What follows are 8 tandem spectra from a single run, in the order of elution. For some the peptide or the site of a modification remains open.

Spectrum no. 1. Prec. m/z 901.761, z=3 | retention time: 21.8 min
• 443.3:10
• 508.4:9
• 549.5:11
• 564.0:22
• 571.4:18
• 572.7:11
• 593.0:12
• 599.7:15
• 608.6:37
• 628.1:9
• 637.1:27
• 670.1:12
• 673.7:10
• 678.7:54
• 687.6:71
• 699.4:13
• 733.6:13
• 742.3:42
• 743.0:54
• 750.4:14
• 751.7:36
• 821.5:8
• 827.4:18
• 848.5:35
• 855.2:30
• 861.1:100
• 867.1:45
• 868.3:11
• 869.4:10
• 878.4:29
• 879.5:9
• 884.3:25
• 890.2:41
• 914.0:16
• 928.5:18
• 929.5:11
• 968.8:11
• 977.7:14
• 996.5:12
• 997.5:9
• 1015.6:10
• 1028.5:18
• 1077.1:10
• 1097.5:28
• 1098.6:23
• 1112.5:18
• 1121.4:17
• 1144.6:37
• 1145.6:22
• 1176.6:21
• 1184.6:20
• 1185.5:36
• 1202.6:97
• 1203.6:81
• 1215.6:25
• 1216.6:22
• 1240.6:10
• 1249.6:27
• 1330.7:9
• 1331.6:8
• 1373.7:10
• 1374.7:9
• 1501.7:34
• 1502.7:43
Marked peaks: b(2) at 443.3; b(3) at 571.4; b(11)++ at 687.6; b(4) at 699.4; b(12)-H2O++ at 742.3; y(7) at 750.4; b(12)++ at 751.7; b(14)-H2O++ at 855.2; y(8) at 878.4; y(8) M+1 at 879.5; b(6) at 928.5; b(6) M+1 at 929.5; b(16)++ at 977.7; b(7) at 1015.6; b(8) at 1144.6; b(8) M+1 at 1145.6; b(20)++ at 1185.5; y(11) at 1202.6; y(11) M+1 at 1203.6; b(9) at 1215.6; b(9) M+1 at 1216.6; y(12) at 1330.7; y(12) M+1 at 1331.6; b(11) at 1373.7; b(11) M+1 at 1374.7; b(12) at 1501.7
Top hit: (tmt)-NVQQDNSEAGTQPQVQTDAQQTS - almost certain
PTMs: a TMT 6/10/11-plex tag on the N-terminus
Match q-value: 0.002
Observed mass: 2702.261 Da
Cleavage: one end was not made by the enzyme

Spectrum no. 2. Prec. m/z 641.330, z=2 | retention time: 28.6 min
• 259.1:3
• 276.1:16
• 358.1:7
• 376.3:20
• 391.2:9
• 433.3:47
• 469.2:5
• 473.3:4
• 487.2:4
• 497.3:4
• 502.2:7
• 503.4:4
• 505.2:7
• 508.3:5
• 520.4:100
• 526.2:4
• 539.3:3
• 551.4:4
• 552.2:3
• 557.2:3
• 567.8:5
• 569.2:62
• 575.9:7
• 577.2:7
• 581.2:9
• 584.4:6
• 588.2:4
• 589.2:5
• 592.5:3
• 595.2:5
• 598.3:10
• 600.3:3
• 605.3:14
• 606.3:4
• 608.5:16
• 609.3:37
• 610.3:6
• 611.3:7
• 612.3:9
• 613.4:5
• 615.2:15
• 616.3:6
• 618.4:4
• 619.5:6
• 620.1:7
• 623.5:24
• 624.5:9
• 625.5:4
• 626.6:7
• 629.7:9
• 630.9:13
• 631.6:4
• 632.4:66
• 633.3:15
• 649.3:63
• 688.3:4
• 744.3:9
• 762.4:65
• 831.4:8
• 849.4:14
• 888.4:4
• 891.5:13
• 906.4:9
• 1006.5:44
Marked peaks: b(2)-NH3 at 259.1; b(2) at 276.1; y(1) at 376.3; b(3) at 391.2; y(2) at 433.3; y(3) at 520.4; y(8)++ at 567.8; a(5) at 605.3; b(5)-H2O at 615.2; parent-H2O++ at 632.4; y(4) at 649.3; b(6)-H2O at 744.3; y(5) or b(6) at 762.4; b(7)-H2O at 831.4; b(7) at 849.4; b(8)-H2O at 888.4; y(6) at 891.5; b(8) at 906.4; y(7) at 1006.5
Top hit: FQDELESGK(tmt) - almost certain
PTMs: a TMT 6/10/11-plex tag on K9
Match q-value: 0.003
Observed mass: 1280.645 Da

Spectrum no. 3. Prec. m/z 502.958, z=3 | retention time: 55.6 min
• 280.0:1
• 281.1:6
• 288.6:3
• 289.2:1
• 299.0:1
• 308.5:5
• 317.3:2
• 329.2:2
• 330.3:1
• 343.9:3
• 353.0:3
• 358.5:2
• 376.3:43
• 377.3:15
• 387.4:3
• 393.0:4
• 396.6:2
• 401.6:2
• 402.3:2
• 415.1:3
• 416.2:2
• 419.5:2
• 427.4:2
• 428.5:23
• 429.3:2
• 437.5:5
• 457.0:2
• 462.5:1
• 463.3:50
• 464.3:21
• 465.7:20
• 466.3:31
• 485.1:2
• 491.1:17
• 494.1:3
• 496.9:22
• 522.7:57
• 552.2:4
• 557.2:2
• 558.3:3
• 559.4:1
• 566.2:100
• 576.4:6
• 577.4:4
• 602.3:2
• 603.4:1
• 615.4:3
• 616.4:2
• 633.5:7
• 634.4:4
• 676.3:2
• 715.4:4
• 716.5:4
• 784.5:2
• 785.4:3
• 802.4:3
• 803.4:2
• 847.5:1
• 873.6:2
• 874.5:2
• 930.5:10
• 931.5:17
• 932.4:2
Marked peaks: y(5)++ at 353.0; y(1) at 376.3; y(1) M+1 at 377.3; b(6)-H2O++ at 428.5; y(2) at 463.3; y(2) M+1 at 464.3; b(7)++ at 465.7; parent-H2O+++ at 496.9; b(8)++ at 522.7; b(9)++ at 566.2; y(3) at 576.4; y(4)-H2O at 615.4; y(4) at 633.5; b(4) at 715.4; b(5)-NH3 at 785.4; b(5) at 802.4; b(6) at 873.6; b(7) at 930.5
Top hit: (tmt)-ENELSAGLSK(tmt) via the M+1 peak - almost certain
PTMs: a TMT 6/10/11-plex tag on the N-terminus and a TMT 6/10/11-plex tag on K10
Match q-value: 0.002
Observed mass: 1505.852 Da (M+1 peak)

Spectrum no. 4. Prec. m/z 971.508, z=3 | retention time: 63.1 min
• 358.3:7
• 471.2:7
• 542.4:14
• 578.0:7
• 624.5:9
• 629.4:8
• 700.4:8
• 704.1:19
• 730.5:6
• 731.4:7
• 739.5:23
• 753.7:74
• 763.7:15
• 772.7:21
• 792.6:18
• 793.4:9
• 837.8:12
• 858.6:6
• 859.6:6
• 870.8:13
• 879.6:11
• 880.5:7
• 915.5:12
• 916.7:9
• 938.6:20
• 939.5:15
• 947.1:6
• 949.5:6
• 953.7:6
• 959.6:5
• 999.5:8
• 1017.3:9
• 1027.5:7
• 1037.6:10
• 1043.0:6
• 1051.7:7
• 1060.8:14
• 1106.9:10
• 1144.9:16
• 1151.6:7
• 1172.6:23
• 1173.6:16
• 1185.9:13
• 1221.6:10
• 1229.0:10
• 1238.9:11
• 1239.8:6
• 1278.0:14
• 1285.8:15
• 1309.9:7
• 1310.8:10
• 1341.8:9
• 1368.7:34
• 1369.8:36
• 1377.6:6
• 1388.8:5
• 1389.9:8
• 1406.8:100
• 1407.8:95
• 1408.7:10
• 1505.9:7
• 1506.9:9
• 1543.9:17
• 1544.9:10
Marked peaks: b(1) at 358.3; b(3) at 542.4; y(6) at 624.5; b(4) at 629.4; b(5) at 700.4; y(15)++ at 704.1; b(6)-H2O at 739.5; b(13)++ at 753.7; y(16)++ at 772.7; y(8) at 792.6; y(8) M+1 at 793.4; b(15)++ at 837.8; b(7) at 858.6; y(18)++ at 870.8; y(9) at 879.6; y(9) M+1 at 880.5; b(8) at 915.5; b(19)++ at 1017.3; y(21)++ at 1027.5; y(11) at 1037.6; b(20)-H2O++ at 1051.7; b(20)++ at 1060.8; y(23)++ at 1106.9; b(22)++ at 1144.9; y(12) at 1151.6; b(10) at 1172.6; b(10) M+1 at 1173.6; y(25)++ at 1185.9; y(26)++ or y(13)-NH3 at 1221.6; b(24)++ at 1229.0; y(27)++ at 1278.0; y(14) at 1309.9; b(12) at 1368.7; y(15)-H2O at 1388.8; y(15) at 1406.8; y(15) M+1 at 1407.8; b(13) at 1505.9; y(16) at 1543.9; y(16) M+1 at 1544.9
Top hit: (tmt)-QLASAGTGPC(cam)PVHPASNGTSPAPALPAR via the M+1 peak - more likely than not or (tmt)-QLASAGTGPC(cam)PVHPASN(deam)GTSPAPALPAR - less likely
The extra dalton could be deamidation or an isotope peak.
Observed mass: 2911.502 Da (M+1 peak)

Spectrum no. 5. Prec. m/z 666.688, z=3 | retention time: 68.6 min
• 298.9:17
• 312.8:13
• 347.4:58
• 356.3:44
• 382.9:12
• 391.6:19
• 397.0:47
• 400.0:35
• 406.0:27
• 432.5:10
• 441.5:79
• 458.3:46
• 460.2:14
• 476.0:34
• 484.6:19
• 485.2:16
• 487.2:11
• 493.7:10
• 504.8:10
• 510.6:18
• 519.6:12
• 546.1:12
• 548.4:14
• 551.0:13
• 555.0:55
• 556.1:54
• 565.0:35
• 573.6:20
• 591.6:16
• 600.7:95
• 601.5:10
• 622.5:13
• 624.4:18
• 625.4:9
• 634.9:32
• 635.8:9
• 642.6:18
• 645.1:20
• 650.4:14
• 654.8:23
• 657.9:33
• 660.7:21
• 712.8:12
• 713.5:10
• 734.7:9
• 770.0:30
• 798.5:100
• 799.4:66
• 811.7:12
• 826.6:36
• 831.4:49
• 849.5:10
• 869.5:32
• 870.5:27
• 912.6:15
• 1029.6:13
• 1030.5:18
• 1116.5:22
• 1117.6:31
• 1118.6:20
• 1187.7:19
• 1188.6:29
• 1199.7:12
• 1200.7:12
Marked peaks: b(4)++ at 312.8; y(3) at 347.4; b(5)++ at 356.3; y(7)++ or b(2) at 400.0; b(6)++ at 406.0; b(7)++ at 441.5; y(4) at 460.2; b(8)++ at 485.2; b(3) at 487.2; b(9)++ at 565.0; y(5) at 573.6; b(10)++ at 600.7; b(4) at 624.4; b(4) M+1 at 625.4; parent-H2O+++ at 660.7; b(12)++ at 712.8; y(7) at 798.5; y(8) at 869.5; y(9) at 1029.6; y(10) at 1116.5; y(11) at 1187.7; b(10) at 1199.7
Top hit: (tmt)-LGSHSVASC(cam)APQLLGDR via the M+1 peak - highly likely
PTMs: a TMT 6/10/11-plex tag on the N-terminus and carbamidomethylation on C9
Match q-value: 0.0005
Observed mass: 1997.042 Da (M+1 peak)

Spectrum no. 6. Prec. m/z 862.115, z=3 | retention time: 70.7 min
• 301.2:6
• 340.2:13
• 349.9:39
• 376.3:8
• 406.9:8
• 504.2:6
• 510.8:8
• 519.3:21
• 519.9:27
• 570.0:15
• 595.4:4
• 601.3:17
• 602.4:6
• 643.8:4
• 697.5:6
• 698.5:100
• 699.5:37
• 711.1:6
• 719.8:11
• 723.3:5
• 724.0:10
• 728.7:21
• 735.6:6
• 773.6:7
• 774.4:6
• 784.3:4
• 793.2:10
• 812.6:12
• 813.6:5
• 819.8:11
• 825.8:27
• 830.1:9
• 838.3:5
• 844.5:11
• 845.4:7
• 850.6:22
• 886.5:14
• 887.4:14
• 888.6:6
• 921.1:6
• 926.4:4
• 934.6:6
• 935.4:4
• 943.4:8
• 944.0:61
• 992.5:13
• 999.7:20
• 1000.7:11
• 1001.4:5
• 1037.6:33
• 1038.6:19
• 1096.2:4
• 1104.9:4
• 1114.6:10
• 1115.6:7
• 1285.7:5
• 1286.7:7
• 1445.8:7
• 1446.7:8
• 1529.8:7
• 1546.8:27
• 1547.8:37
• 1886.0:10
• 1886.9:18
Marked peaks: y(3)++ at 301.2; y(4)++ at 349.9; y(1) at 376.3; y(5)++ at 406.9; y(7)++ at 519.3; y(8)++ at 570.0; y(3) at 601.3; y(3) M+1 at 602.4; b(10)++ at 643.8; y(4) at 698.5; y(4) M+1 at 699.5; b(11)++ at 724.0; b(5) at 773.6; y(12)++ at 793.2; y(5) at 812.6; y(5) M+1 at 813.6; b(6) at 886.5; b(14)++ at 887.4; b(15)++ at 944.0; b(16)++ at 992.5; b(7) at 999.7; b(7) M+1 at 1000.7; y(7) at 1037.6; y(7) M+1 at 1038.6; b(18)-H2O++ at 1096.2; b(18)++ at 1104.9; b(8) at 1114.6; b(8) M+1 at 1115.6; b(10) at 1286.7; b(11) at 1446.7; b(12)-H2O at 1529.8; b(12) at 1547.8; b(15) at 1886.9
Top hit: (tmt)-TVNDNLIDGN(deam)C(cam)TPQNPPQK(tmt) - about even or (tmt)-TVNDNLIDGNC(cam)TPQNPPQK(tmt) via the M+1 peak - less likely or (tmt)-TVNDN(deam)LIDGNC(cam)TPQNPPQK(tmt) - less likely or (tmt)-TVN(deam)DNLIDGNC(cam)TPQNPPQK(tmt) - less likely
The extra dalton could be deamidation or an isotope peak.
Observed mass: 2583.323 Da

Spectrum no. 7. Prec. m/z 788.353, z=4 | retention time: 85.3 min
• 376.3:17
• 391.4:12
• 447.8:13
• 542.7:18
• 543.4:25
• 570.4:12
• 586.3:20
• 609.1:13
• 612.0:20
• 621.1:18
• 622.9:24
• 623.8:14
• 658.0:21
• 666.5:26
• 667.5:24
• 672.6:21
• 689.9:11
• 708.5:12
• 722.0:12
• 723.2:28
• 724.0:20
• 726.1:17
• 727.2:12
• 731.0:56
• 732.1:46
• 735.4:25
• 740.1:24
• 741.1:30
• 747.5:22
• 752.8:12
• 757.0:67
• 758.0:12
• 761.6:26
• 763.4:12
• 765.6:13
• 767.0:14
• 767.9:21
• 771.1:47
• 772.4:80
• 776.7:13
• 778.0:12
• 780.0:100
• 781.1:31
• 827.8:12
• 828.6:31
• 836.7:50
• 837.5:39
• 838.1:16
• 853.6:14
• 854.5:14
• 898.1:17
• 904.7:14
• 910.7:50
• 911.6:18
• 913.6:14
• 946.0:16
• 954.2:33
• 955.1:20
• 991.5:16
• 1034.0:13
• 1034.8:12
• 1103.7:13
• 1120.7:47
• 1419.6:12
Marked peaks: y(1) at 376.3; b(8)++ at 542.7; b(9)++ at 622.9; b(10)++ at 666.5; y(8)++ at 672.6; b(11)-H2O++ at 731.0; y(4)-NH3 at 735.4; b(11)++ at 740.1; y(10)++ at 780.0; y(11)++ at 836.7; b(13)++ at 853.6
Top hit: (tmt)-HTDESLGDC(cam)SFLNTC(cam)FHM(ox)DTC(cam)K(tmt) via the M+1 peak - highly likely or (tmt)-HTDESLGDC(cam)SFLN(deam)TC(cam)FHM(ox)DTC(cam)K(tmt) - less likely
The extra dalton could be deamidation or an isotope peak.
PTMs: a TMT 6/10/11-plex tag on the N-terminus, carbamidomethylation on C9, carbamidomethylation on C15, oxidation on M18, carbamidomethylation on C21 and a TMT 6/10/11-plex tag on K22
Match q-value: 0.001
Observed mass: 3149.383 Da (M+1 peak)

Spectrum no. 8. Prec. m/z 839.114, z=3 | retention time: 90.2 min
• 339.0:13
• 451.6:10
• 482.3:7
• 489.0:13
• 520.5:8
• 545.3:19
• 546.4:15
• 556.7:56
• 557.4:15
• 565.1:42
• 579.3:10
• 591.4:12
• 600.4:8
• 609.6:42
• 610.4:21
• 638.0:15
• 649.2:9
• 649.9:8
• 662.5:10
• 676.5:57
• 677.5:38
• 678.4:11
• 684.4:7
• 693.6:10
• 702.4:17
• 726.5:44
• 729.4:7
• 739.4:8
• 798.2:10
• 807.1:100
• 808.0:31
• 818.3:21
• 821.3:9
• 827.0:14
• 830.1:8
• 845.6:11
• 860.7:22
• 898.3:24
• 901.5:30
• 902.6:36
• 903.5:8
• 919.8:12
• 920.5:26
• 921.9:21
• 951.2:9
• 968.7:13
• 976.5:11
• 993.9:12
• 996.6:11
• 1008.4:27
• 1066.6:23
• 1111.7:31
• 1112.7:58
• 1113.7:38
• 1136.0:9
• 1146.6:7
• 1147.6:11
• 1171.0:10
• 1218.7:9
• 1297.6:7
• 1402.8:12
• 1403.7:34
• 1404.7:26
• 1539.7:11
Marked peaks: y(6)++ at 339.0; y(9)++ or b(7)++ at 451.6; y(4) at 482.3; b(3) at 545.3; y(11)++ at 556.7; y(5) at 579.3; b(11)++ at 609.6; b(12)++ at 638.0; y(13)++ at 649.2; y(6) at 676.5; y(14)++ at 684.4; b(5) at 729.4; b(15)-H2O++ or y(17)-H2O++ at 798.2; y(17)++ or b(15)++ at 807.1; b(7) or y(9) at 901.5; b(18)++ at 919.8; y(10)-H2O at 996.6; y(11) at 1111.7; b(10) at 1146.6; b(13) at 1402.8
Top hit: (tmt)-VSEPSGDSSAAGQPLGPAPPPPIR via the M+2 peak - highly likely
PTMs: a TMT 6/10/11-plex tag on the N-terminus
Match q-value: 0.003
Observed mass: 2514.320 Da (M+2 peak)

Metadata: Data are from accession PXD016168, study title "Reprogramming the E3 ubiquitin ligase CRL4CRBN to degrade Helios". organism=Homo sapiens. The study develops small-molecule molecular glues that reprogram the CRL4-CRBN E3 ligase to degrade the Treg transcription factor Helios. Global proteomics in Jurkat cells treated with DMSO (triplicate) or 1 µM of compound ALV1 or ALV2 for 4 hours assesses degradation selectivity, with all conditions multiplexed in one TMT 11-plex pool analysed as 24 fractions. Sample details: run type: fraction series; strain: Jurkat; material: cells; health: T-cell acute lymphoblastic leukemia cell line; time: 4 hours; tmt channels: vehicle (DMSO) x3, ALV1 1 µM, ALV2 1 µM; fraction: 9. The digest was prepared with trypsin. Instrument and fragmentation method: Orbitrap Fusion Lumos, CID. The fragment scans are low resolution (about ±0.5 m/z).